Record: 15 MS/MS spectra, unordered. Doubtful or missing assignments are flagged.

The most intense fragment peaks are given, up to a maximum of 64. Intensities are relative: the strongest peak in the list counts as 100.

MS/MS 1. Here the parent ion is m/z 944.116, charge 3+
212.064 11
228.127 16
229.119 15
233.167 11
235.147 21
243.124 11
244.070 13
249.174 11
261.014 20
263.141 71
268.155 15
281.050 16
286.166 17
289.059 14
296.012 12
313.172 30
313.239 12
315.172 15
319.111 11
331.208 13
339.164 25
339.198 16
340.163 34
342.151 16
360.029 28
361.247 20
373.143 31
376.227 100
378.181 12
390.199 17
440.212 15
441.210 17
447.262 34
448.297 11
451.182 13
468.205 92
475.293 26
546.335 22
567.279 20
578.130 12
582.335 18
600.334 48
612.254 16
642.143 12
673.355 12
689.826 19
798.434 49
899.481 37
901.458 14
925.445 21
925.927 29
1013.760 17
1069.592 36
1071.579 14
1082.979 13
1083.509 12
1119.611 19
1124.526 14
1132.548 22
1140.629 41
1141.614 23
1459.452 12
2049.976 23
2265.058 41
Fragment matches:
689.826  y11^2+
925.445  y15^2+
2049.976  y17
1132.548  y19^2+
339.164  b3
468.205  b4
567.279  b5
451.182  b4-NH3
440.212  a4
Matches:
1) [Gln->pyro-Glu]-QLNEVVDTVEENVSTEKEQETDRR (prob. 90%)
Matched intensity: 17%
Protein: Ribosome assembly protein RSM22, mitochondrial (RSM22, P36056)
Observed mass: 2829.326 Da

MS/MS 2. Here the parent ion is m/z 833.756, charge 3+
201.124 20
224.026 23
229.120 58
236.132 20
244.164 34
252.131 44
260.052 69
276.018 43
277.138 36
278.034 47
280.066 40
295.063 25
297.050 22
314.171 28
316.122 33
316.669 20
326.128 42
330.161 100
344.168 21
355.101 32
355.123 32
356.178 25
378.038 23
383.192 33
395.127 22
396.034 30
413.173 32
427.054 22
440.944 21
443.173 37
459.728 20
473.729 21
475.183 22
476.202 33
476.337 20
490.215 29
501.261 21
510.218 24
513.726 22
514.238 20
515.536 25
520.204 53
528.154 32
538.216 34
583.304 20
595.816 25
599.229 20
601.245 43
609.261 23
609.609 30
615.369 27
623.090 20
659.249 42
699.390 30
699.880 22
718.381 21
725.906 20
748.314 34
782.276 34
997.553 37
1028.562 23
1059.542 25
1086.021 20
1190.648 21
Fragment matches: none
Matches: none found
Observed mass: 2498.246 Da

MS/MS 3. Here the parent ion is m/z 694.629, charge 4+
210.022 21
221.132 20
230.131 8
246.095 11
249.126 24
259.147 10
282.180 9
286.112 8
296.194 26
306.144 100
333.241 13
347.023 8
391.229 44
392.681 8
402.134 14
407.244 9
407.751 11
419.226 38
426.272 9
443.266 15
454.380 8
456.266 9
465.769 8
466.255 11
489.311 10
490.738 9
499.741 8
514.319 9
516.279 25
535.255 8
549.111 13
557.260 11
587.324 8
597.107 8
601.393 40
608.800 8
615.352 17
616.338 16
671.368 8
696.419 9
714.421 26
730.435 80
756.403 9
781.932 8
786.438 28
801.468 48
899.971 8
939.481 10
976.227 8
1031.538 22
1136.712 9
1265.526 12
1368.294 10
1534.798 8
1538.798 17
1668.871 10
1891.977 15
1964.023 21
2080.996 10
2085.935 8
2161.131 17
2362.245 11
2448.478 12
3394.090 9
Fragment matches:
601.393  y5
730.435  y6
801.468  y7
1891.977  y16
1031.538  y18^2+
2161.131  y19
786.438  y21^3+
249.126  b2
306.144  b3
419.226  b4
516.279  b5
615.352  b6
714.421  b7
456.266  y8-H2O^2+
696.419  b7-H2O
221.132  a2
296.194  internal PVV
Matches:
1) TFGIPVVVAINRFETDSQAEIEVIK (prob. 90%)
Matched intensity: 51%
Protein: C-1-tetrahydrofolate synthase, mitochondrial (MIS1, P09440)
Observed mass: 2774.487 Da

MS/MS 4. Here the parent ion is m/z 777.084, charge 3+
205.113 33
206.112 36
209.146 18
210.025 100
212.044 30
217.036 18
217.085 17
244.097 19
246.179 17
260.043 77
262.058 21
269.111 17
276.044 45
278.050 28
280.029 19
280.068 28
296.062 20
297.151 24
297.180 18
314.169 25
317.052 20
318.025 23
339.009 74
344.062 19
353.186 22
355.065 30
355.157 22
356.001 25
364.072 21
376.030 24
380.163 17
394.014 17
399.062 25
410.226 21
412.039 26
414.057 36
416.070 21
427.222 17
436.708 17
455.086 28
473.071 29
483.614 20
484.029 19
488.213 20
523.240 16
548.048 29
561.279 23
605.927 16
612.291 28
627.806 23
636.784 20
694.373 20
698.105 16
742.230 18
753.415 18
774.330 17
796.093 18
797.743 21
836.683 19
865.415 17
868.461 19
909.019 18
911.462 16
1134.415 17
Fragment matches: none
Matches: no peptide assigned
Observed mass: 2328.230 Da

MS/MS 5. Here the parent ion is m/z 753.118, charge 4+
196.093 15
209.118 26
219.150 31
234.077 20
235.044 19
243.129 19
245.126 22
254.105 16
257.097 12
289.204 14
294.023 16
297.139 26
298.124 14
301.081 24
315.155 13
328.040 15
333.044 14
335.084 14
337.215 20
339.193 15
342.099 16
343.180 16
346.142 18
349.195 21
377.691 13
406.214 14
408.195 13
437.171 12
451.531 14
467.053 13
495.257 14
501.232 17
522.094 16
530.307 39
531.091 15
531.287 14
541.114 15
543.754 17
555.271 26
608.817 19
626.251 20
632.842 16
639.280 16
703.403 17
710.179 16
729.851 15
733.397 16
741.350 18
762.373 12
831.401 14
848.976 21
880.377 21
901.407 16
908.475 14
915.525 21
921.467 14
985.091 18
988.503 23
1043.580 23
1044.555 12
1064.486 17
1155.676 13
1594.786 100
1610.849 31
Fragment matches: none
Matches: no peptide assigned
Observed mass: 3008.443 Da

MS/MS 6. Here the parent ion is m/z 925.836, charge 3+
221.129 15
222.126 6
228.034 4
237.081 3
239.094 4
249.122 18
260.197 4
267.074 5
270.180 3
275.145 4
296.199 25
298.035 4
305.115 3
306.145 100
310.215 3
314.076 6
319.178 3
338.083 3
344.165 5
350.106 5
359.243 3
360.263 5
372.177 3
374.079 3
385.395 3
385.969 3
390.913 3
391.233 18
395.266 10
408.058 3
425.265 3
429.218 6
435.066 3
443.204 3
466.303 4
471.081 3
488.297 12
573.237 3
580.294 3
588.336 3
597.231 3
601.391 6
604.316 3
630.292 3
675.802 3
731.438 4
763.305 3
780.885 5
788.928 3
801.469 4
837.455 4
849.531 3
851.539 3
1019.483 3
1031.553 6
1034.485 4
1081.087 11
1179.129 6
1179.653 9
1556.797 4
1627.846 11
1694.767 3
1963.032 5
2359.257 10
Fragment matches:
260.197  y2
601.391  y5
801.469  y7
1963.032  y17
1031.553  y18^2+
1081.087  y19^2+
1179.129  y21^2+
249.122  b2
306.145  b3
221.129  a2
270.180  internal VVA
296.199  internal PVV
372.177  internal EIE
395.266  internal PVVV
466.303  internal PVVVA
Matches:
1) TFGIPVVVAINRFETDSQAEIEVIK (prob. 90%)
Matched intensity: 50%
Protein: C-1-tetrahydrofolate synthase, mitochondrial (MIS1, P09440)
Observed mass: 2774.486 Da

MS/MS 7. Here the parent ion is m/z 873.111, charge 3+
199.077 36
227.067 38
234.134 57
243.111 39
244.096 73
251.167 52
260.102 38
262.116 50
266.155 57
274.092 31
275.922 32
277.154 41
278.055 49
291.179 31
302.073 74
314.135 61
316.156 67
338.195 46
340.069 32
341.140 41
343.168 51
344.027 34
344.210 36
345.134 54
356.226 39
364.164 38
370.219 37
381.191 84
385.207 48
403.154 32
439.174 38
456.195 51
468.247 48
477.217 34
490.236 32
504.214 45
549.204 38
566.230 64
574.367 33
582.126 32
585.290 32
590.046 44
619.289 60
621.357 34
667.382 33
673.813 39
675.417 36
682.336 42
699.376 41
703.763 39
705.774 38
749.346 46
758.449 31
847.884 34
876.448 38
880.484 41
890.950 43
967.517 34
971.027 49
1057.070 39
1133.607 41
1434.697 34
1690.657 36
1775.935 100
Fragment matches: none
Matches: no reliable match
Observed mass: 2616.311 Da

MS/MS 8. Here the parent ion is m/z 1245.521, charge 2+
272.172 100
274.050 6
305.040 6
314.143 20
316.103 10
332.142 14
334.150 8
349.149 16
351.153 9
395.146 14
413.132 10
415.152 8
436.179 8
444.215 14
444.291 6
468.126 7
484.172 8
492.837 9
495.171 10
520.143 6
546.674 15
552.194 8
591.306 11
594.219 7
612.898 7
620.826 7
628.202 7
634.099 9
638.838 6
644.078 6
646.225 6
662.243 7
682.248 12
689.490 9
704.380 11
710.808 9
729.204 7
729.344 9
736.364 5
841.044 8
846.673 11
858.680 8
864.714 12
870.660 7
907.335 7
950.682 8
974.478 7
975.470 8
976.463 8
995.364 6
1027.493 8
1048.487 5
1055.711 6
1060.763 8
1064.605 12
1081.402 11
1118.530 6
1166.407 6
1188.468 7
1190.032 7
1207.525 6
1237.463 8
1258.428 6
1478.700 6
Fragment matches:
272.172  y2
444.215  y4
729.344  y7
1478.700  y16
1027.493  y11-H2O
907.335  b8-H2O
1081.402  b10-H2O
349.149  internal QGY
436.179  internal SQGY
495.171  internal YDES
Matches:
1) MNSQGYDESSSSTAATSGPTSGDPR (prob. 60%)
2) other (prob. 40%)
Observed mass: 2489.027 Da

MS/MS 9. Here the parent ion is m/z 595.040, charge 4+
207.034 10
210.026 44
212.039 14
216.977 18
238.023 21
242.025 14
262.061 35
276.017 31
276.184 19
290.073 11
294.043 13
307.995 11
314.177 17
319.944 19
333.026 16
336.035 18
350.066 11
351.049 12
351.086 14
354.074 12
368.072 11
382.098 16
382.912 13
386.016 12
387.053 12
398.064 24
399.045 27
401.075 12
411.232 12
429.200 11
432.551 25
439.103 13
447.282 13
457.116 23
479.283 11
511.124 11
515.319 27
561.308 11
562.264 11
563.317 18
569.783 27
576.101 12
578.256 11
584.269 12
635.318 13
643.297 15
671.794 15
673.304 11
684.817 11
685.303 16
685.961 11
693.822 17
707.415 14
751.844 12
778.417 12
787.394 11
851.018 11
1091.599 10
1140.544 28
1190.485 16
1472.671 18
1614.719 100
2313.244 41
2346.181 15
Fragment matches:
563.317  y5
787.394  b8
569.783  b11^2+
643.297  b12^2+
429.200  b12^3+
693.822  b13^2+
684.817  b13-H2O^2+
685.303  b13-NH3^2+
Matches:
1) KSAGLENSHVDM[Oxidation]TEDAITALMK (prob. 60%)
2) other (prob. 40%)
Observed mass: 2376.131 Da

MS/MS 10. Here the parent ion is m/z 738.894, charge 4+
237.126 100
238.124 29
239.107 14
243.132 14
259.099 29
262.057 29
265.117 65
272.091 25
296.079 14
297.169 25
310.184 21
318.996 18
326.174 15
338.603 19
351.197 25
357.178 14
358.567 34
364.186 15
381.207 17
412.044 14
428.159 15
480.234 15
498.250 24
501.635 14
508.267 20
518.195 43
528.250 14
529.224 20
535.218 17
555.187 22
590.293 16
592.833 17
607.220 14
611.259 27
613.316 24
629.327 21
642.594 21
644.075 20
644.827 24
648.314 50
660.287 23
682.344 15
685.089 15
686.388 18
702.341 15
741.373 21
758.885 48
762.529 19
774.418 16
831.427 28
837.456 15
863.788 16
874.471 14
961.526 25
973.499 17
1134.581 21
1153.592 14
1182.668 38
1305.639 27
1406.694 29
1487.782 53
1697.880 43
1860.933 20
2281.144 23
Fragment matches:
648.314  y5
381.207  y6^2+
874.471  y7
961.526  y8
1153.592  y21^2+
863.788  y24^3+
265.117  b2
364.186  b3
518.195  y4-NH3
629.327  b6-H2O
1860.933  b18-H2O
237.126  a2
613.316  internal PSVSEI
Matches:
1) TYVPSVSEIIHPSSPGNLISLLINC[Carbamidomethyl]NK (prob. 90%)
Matched intensity: 27%
Protein: ATP-dependent RNA helicase SUV3, mitochondrial (SUV3, P32580)
Observed mass: 2951.547 Da

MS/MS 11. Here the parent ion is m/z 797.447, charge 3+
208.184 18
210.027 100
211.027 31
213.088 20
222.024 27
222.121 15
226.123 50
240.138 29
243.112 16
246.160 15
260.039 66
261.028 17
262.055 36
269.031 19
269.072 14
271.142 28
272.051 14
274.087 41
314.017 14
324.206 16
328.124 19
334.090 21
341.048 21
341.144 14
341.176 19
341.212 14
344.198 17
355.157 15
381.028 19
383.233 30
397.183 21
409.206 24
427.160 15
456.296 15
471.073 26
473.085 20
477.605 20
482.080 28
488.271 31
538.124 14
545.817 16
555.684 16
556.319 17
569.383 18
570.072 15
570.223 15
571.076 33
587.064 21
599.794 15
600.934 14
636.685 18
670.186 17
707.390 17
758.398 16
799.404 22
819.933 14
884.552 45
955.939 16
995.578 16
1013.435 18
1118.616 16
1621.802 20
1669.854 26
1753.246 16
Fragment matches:
246.160  y2
456.296  y4
569.383  y5
884.552  y8
1118.616  b10
995.578  y9-NH3
240.138  b2-NH3
Matches:
1) QKPPKDVPEVYPQMLALPIAR (prob. 90%)
Matched intensity: 11%
Protein: Lon protease homolog, mitochondrial (PIM1, P36775)
Observed mass: 2389.319 Da

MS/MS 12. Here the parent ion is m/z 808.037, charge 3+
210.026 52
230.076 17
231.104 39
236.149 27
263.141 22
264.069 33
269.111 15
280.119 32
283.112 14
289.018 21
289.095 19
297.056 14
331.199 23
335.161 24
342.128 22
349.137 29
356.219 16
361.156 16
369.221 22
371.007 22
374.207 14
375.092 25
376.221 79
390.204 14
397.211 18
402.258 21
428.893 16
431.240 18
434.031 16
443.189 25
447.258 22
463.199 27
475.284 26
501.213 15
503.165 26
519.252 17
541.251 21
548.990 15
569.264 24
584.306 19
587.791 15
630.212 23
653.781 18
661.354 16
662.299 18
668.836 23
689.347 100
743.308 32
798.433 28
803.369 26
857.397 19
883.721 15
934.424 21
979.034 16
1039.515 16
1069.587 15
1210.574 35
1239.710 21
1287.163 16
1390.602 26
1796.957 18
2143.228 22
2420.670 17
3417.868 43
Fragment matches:
689.347  y6
803.369  y7
934.424  y8
289.095  b2
630.212  b5
743.308  b6
331.199  y3-H2O
1210.574  b11-H2O
Matches:
1) C[Carbamidomethyl]QPDELISLATEMMNPNETTK (prob. 90%)
Matched intensity: 18%
Protein: Small ribosomal subunit protein uS4m (NAM9, P27929)
Observed mass: 2421.089 Da

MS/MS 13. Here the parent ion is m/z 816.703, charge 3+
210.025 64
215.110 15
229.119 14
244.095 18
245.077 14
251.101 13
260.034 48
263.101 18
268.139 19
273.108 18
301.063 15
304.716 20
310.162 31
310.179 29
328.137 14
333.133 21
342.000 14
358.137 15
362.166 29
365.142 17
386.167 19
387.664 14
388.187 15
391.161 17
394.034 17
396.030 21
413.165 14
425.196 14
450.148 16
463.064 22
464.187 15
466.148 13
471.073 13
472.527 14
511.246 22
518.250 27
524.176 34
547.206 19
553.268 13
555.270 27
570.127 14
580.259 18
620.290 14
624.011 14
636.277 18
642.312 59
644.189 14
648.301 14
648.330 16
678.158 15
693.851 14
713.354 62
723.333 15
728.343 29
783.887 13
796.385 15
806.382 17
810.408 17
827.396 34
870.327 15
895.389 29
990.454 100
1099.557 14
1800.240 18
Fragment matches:
310.179  y2
555.270  y5
642.312  y6
713.354  y7
827.396  y8
990.454  y9
870.327  b7-NH3
Matches:
1) LMDNYYSTLDELYNASSSAYK (prob. 90%)
Matched intensity: 23%
Protein: Acyl-coenzyme A oxidase (POX1, P13711)
Observed mass: 2447.087 Da

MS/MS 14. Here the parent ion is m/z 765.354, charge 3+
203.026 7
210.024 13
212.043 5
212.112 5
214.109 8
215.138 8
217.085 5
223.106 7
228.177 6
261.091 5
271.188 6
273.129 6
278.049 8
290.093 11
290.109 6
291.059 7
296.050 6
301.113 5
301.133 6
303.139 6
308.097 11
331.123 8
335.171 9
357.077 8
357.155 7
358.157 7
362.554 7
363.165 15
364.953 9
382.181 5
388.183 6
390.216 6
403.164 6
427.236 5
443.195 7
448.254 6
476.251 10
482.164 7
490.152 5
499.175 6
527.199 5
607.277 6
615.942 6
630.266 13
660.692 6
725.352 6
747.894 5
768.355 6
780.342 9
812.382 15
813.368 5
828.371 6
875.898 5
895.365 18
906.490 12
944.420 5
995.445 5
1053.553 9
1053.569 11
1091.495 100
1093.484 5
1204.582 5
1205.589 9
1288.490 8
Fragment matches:
390.216  y4
780.342  y7
895.365  y8
1091.495  y10
1204.582  y11
217.085  b2
331.123  b3
630.266  b6
499.175  b5-H2O
725.352  b7-H2O
812.382  b8-H2O
813.368  b8-NH3
944.420  b9-NH3
301.113  internal DNA
443.195  internal PVDM
Matches:
1) TDNADILSMEIPVDMMQSAGR (prob. 90%)
Matched intensity: 38%
Protein: Small ribosomal subunit protein bS21m (MRP21, P38175)
Observed mass: 2293.040 Da

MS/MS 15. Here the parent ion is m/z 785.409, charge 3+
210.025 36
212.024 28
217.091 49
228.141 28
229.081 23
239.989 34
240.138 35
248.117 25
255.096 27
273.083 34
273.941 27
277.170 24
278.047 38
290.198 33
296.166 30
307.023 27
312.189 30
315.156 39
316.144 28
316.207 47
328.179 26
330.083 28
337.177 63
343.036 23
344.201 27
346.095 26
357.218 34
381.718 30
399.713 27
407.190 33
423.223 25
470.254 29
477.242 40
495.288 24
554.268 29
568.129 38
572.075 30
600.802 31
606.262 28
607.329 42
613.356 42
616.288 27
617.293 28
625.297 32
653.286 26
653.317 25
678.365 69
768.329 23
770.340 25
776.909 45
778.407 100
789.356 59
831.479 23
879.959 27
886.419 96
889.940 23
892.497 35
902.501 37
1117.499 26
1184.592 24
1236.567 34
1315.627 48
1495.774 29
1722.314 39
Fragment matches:
477.242  y4
778.407  y7
789.356  b6
886.419  b7
625.297  b10^2+
616.288  b10-H2O^2+
Matches:
1) IM[Oxidation]DHIYPVYTTILSTLTNSR (prob. 85%)
2) other (prob. 15%)
Matched intensity: 16%
Protein: MIOREX complex component 6 (MRX6, P48564)
Observed mass: 2353.205 Da

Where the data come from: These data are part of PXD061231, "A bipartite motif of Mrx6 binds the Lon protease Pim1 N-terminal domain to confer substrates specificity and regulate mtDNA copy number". The origin of the sample is Saccharomyces cerevisiae. Proteins were subjected to digestion with trypsin. Instrument: impact II. Note that fragments of known charge are reported as if singly charged.